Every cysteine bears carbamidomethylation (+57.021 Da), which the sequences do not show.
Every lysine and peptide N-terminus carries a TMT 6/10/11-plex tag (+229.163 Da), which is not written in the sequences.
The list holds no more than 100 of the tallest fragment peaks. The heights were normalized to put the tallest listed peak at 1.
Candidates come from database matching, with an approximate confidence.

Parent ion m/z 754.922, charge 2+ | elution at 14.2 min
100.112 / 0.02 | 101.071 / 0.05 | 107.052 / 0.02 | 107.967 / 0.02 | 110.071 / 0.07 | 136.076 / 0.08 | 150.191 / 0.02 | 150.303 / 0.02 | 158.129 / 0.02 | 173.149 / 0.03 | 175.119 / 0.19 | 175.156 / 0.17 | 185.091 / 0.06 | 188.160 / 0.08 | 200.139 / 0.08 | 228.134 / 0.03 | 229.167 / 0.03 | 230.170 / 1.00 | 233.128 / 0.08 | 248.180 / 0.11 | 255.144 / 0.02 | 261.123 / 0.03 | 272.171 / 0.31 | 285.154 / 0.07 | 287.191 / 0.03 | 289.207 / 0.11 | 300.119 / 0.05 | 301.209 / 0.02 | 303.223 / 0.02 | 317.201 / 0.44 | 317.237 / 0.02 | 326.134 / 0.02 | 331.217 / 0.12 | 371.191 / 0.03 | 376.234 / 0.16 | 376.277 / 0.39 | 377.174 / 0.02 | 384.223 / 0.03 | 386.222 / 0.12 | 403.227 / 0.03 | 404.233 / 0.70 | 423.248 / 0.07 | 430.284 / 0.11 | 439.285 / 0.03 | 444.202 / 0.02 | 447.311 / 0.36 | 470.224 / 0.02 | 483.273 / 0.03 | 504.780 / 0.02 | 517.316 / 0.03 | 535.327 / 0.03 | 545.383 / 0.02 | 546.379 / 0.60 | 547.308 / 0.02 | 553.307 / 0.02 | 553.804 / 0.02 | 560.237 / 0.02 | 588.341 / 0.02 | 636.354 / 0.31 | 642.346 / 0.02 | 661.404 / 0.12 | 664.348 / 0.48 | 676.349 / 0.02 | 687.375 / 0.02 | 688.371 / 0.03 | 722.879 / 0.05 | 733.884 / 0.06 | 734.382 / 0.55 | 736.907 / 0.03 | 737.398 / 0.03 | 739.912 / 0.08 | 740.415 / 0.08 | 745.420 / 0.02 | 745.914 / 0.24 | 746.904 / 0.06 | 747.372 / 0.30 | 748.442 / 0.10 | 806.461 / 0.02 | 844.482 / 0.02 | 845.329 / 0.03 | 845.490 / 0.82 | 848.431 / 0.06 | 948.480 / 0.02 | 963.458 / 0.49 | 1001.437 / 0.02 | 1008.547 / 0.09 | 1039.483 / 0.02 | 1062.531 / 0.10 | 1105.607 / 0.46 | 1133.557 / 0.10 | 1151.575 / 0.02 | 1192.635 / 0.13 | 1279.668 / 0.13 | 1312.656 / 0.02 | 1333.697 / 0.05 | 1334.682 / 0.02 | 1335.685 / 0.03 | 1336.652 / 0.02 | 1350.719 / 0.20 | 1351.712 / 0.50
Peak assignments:
376.28: y1 +K
447.31: y2 +A
546.38: y3 +V
661.40: y4 +D
748.44: y5 +S
845.49: y6 +P
423.25: y6^2+
1008.55: y7 +Y
504.78: y7^2+
1105.61: y8 +P
553.31: y8^2+
1192.64: y9 +S
317.20: b1 +S
404.23: b2 +S
664.35: b4 +PY
848.43: b6 +PS
963.46: b7 +D
1062.53: b8 +V
1133.56: b9 +A
430.28: y2-NH3
386.22: b2-H2O
483.27: b3-H2O
289.21: a1
376.23: a2
636.35: a4
745.91: parent-H2O^2+
185.09: internal SP
233.13: internal PY-CO
261.12: internal PY
300.12: internal PSD
470.22: internal PSDVA
560.24: internal PYPSD
136.08: immonium Y
230.17: intact tag
553.80: y8^2+ M+1
Suggested sequence: SSPYPSDVAK
P(correct): 0.99
Competing matches: none close
Modified residues: only the fixed ones; Bond coverage: 9 of 9; Observed mass: 1507.829 Da; Order not shown by the fragments: none

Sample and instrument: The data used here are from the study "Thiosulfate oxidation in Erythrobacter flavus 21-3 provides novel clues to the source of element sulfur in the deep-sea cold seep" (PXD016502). Sample from Qipengyuania flava. Sample details: strain: 21-3; genome: CP032228; material: cells; genotype: wild type; medium: 2216E marine broth in artificial seawater. Protease for the digest: trypsin. Instrument = Q Exactive Plus; fragmentation = HCD.